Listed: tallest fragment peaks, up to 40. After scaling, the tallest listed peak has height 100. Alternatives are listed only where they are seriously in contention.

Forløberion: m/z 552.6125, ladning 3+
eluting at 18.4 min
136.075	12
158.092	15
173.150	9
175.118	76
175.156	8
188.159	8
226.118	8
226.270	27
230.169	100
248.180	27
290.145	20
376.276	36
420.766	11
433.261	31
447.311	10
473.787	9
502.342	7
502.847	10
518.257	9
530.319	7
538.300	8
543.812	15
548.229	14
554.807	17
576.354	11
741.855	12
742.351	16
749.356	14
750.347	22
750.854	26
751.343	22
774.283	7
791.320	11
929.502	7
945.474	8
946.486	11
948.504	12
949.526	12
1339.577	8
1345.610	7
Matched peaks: y1 +R at 175.118, y2 +D at 290.145, y4 +EE at 548.229, y6 +QD at 791.320, b3^2 +[+229.1629]-YK[+229.1629]D at 433.261, b5^2 +QD at 554.807, y1-NH3 at 158.092, y6-NH3 at 774.283, Y immonium at 136.075, whole tag at 230.169
Candidate peptides:
- [+229.1629]-YK[+229.1629]DQDEEDR, probability 0.99
Calculated mass: 1654.8204 Da | Matched intensity: 43% | Backbone bonds with an ion: 4 of 8 | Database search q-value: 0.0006 | Residues whose order the peaks leave open: Y1-D3, Q4-D5

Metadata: The sample material stems from Homo sapiens. Sample conditions: strain: SaOS-2; material: osteosarcoma cells; tmt mix: MST4 overexpression and empty vector control, three replicates each. Proteins were subjected to digestion with trypsin. Measured on Orbitrap Fusion (HCD).